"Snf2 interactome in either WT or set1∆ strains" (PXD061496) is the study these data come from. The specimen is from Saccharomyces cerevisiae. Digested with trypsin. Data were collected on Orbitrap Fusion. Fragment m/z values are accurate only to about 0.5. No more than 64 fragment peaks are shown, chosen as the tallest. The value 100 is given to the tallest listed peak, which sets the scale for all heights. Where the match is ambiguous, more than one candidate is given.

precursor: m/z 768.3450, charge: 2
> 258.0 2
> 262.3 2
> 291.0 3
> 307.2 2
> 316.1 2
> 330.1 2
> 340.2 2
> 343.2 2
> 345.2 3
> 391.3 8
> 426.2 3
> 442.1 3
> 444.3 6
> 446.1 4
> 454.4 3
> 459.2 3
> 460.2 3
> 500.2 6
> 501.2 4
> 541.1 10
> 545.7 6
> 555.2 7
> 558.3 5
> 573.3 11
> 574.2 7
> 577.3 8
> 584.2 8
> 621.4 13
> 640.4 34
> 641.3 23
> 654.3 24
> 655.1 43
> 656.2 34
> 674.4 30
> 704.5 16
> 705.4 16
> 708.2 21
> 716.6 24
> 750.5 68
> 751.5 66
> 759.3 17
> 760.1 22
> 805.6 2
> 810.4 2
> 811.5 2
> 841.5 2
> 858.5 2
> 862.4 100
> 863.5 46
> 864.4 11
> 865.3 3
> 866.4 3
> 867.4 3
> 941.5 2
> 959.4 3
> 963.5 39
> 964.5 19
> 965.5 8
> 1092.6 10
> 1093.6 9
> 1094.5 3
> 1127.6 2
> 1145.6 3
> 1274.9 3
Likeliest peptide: LDSQETPSTE(+57.02)ESR
Chance of being right: 0.90
Mods: carbamidomethylation on E10 | Elemental formula: C60H98N18O29 | Bond coverage: 9 of 12 | Organism: Saccharomyces cerevisiae | Measured neutral mass: 1534.675 Da
Fragment ions:
* 262.3 = y2
* 316.1 = b3
* 391.3 = y3
* 426.2 = b4-H2O
* 444.3 = b4
* 555.2 = b5-H2O
* 573.3 = b5
* 577.3 = y4
* 654.3 = y11++
* 674.4 = b6
* 759.3 = precursor-H2O++
* 841.5 = b8-NH3
* 858.5 = b8
* 862.4 = y7
* 863.5 = y7 M+1
* 941.5 = b9-H2O
* 959.4 = b9
* 963.5 = y8
* 964.5 = y8 M+1
* 1092.6 = y9
* 1127.6 = b10-H2O
* 1145.6 = b10